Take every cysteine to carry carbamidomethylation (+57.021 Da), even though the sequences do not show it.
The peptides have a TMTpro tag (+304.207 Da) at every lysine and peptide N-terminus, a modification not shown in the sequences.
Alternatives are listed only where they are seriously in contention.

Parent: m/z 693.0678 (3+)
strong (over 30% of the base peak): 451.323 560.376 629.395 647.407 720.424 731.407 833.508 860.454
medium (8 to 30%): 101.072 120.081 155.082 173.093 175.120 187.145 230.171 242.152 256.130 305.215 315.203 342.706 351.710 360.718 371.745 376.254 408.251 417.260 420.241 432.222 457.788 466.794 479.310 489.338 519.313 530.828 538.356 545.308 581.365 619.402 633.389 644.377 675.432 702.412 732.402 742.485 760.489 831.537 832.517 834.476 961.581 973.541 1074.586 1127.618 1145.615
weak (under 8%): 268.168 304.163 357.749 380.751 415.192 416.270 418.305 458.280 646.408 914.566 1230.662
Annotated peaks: 175.120 [y1], 304.163 [y2], 432.222 [y3], 545.308 [y4], 644.377 [y5], 731.407 [y6], 860.454 [y7], 973.541 [y8], 1074.586 [y9], 1145.615 [y10], 376.254 [b1], 489.338 [b2], 560.376 [b3], 647.407 [b4], 760.489 [b5], 831.537 [b6], 415.192 [y3-NH3], 1127.618 [y10-H2O], 629.395 [b4-H2O], 742.485 [b5-H2O], 914.566 [b7-H2O], 155.082 [internal AT-H2O], 173.093 [internal AT], 242.152 [internal IQ], 101.072 [imm(Q)], 305.215 [whole tag]
Possible peptides:
1) ALASLATATLESVIQER (prob. 0.99)
Modified residues: only the fixed ones | Chemical formula: C84[13C]7H158N22[15N]2O30 | Calculated mass: 2076.1751 Da | Mass error: +3.1 ppm | Intensity explained: 50% | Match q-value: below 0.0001 | Protein's organism: Mus musculus | Residues whose order the peaks leave open: none

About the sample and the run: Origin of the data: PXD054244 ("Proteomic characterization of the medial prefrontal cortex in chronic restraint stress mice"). Species sampled: Mus musculus. Experimental condition: material: medial prefrontal cortex. The protease used was trypsin. The mass spectrometer was Orbitrap Fusion Lumos.